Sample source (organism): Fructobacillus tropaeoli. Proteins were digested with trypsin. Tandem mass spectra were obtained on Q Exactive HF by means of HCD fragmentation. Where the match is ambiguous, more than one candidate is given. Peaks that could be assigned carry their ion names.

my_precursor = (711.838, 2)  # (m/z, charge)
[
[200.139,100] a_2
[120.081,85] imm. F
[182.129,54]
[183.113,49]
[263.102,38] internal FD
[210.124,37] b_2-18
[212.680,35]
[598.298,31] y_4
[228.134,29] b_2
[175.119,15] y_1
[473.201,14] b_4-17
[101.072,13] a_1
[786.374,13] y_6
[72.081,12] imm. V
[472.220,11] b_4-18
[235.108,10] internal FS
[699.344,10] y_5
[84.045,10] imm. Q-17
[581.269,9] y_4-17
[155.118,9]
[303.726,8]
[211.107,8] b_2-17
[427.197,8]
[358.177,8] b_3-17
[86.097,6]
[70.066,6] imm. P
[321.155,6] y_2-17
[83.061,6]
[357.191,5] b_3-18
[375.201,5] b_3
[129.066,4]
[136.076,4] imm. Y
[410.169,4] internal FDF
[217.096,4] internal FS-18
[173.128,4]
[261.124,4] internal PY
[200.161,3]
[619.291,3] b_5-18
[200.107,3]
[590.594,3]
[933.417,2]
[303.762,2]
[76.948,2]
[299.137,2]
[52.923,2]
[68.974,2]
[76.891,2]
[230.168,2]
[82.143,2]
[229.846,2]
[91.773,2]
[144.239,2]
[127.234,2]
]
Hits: {"QVFDFSTPYYR": 0.99}
Modified residues: none
Molecular formula: C68H91N15O19
Explained intensity: 69%
Cleavages seen: 6 of 10
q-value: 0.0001
Organism: Fructobacillus tropaeoli